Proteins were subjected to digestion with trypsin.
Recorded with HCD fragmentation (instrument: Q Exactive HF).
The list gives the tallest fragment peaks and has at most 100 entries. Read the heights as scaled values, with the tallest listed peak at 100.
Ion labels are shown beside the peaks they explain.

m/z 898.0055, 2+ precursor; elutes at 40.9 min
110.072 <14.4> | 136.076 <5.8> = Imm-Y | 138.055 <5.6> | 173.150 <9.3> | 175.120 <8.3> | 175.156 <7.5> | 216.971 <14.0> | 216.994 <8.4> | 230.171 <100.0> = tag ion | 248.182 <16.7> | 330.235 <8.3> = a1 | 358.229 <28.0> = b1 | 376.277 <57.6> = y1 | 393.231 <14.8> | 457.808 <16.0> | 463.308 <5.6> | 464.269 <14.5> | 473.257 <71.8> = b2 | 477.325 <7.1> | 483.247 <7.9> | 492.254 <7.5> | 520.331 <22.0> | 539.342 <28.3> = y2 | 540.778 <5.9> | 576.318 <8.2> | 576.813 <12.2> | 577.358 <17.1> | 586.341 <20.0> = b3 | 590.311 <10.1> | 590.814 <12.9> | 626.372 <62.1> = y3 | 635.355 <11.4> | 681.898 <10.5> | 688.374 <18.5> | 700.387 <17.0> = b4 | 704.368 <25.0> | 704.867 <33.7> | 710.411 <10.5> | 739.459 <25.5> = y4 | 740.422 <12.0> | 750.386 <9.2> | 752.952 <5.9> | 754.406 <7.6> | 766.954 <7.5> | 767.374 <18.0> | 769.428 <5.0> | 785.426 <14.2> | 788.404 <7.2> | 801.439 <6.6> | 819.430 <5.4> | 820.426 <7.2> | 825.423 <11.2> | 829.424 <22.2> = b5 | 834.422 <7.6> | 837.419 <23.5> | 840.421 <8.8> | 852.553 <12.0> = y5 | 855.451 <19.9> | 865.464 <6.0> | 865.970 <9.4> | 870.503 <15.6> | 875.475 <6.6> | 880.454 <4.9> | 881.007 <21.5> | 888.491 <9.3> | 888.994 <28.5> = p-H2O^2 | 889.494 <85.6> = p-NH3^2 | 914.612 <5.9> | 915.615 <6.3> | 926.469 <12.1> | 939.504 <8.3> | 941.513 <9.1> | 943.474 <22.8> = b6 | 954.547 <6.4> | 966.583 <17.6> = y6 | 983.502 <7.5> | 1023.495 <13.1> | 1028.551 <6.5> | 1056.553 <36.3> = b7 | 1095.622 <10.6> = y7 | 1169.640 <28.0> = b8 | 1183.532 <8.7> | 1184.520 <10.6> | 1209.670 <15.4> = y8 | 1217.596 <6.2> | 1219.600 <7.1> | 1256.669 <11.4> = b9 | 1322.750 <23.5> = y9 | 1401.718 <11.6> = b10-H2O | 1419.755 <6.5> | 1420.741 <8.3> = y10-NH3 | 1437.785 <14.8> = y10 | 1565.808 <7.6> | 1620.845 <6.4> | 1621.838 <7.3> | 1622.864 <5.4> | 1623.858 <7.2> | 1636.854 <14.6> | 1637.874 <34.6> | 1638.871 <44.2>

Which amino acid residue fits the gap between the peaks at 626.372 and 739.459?
A residue mass of 113.084, that of leucine or isoleucine (L/I), matches the observed gap of 113.087.

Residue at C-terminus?
Lysine, symbol K.

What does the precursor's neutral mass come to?
First m/z − 1.00728, then × 2: 1793.996 Da.

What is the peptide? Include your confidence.
(tmt)-QDLNENLISYK(tmt), very high
Likely co-fragmented peptide: (tmt)-YALYDATYETK(tmt)/2 at m/z 898.48, with b2 464.27, y2 477.33, b3 577.36, b4 740.42, y4 769.43, b5 855.45, y6 941.51, y8 1219.60